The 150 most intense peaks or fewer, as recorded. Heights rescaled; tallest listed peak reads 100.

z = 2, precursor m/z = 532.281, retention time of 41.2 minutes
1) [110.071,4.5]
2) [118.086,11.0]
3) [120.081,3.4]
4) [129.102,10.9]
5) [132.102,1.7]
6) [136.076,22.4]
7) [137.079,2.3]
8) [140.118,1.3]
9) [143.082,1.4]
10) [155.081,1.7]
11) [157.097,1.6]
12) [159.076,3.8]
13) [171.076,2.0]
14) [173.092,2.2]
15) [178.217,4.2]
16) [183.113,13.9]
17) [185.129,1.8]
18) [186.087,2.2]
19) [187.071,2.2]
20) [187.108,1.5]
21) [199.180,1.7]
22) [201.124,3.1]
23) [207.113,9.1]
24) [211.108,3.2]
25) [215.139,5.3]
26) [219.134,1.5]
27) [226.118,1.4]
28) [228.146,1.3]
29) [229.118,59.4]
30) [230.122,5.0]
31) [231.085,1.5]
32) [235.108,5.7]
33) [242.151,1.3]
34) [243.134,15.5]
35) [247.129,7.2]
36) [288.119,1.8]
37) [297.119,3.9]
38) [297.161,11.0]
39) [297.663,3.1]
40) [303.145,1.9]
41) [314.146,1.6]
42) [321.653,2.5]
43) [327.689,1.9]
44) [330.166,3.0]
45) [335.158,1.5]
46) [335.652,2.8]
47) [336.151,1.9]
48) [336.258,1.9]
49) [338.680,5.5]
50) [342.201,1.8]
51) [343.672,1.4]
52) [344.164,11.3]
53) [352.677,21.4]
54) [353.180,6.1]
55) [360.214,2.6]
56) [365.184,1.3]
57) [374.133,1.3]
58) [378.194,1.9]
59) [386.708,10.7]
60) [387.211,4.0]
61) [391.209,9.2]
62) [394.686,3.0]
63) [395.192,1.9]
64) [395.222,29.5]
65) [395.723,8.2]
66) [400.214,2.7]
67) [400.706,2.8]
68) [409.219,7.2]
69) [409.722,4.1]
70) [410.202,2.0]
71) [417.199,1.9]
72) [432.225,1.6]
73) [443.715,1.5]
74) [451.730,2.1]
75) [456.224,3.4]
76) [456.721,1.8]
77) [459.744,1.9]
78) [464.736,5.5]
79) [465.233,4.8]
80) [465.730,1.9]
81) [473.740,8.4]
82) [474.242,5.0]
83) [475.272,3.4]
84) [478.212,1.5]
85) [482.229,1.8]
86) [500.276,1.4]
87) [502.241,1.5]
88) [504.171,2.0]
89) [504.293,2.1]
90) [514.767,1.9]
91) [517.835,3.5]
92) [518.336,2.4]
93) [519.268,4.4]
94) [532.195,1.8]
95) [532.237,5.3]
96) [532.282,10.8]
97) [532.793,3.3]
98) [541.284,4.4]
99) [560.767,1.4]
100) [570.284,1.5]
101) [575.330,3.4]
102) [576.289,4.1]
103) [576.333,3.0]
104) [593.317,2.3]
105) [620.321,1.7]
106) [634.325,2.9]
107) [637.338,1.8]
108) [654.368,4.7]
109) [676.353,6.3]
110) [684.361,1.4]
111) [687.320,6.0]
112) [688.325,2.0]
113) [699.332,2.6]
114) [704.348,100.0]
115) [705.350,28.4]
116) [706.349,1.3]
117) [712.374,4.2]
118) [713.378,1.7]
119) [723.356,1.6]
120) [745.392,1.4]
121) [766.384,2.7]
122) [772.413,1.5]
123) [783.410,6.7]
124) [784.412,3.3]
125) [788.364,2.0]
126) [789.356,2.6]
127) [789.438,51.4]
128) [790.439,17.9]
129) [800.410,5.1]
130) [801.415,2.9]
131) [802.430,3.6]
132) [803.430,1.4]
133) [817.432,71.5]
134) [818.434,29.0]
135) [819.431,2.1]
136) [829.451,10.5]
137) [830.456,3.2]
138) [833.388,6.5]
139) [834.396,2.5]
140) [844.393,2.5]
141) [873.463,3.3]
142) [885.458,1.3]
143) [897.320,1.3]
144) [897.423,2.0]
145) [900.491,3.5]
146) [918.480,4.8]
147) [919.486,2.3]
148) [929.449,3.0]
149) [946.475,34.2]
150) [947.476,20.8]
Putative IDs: {"YARQGQIEV": "99%"}
Elemental formula: C46H74N14O15; Monoisotopic mass: 1062.5458 Da; Matched intensity: 68%; Backbone bonds with an ion: 8 of 8; Observed mass: 1062.547 Da; Order not fixed by the main ion series: none
What each peak is:
m/z 118.086: y1 +V
m/z 247.129: y2 +E
m/z 360.214: y3 +I
m/z 829.451: y7
m/z 900.491: y8 +A
m/z 235.108: b2 +YA
m/z 391.209: b3 +R
m/z 519.268: b4 +Q
m/z 576.289: b5 +G
m/z 704.348: b6 +Q
m/z 352.677: b6^2
m/z 817.432: b7 +I
m/z 409.219: b7^2
m/z 946.475: b8 +E
m/z 473.740: b8^2
m/z 229.118: y2-18
m/z 342.201: y3-18
m/z 502.241: b4-17
m/z 687.320: b6-17
m/z 343.672: b6-18^2
m/z 344.164: b6-17^2
m/z 800.410: b7-17
m/z 400.214: b7-18^2
m/z 400.706: b7-17^2
m/z 929.449: b8-17
m/z 464.736: b8-18^2
m/z 207.113: a2
m/z 676.353: a6
m/z 789.438: a7
m/z 918.480: a8
m/z 532.282: prec^2
m/z 186.087: internal QG
m/z 215.139: internal IE-28
m/z 228.146: internal AR
m/z 242.151: internal QI
m/z 243.134: internal IE
m/z 314.146: internal QGQ
m/z 136.076: immonium Y
m/z 137.079: immonium Y+i
m/z 230.122: y2-18+i
m/z 353.180: b6^2+i
m/z 409.722: b7^2+i
m/z 474.242: b8^2+i
m/z 688.325: b6-17+i
m/z 705.350: b6+i
m/z 706.349: b6+2i
m/z 790.439: a7+i
m/z 801.415: b7-17+i
m/z 818.434: b7+i
m/z 819.431: b7+2i
m/z 830.456: y7+i
m/z 919.486: a8+i
m/z 947.476: b8+i

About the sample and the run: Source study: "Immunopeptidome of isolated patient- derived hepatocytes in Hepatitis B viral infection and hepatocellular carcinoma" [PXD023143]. This one is from Homo sapiens. Experimental condition: extract: HLA-I bound peptides (immunoprecipitation). Data were acquired on peptides that had not been treated with a protease. The instrument in this experiment was Orbitrap Fusion Lumos; ions were fragmented by HCD.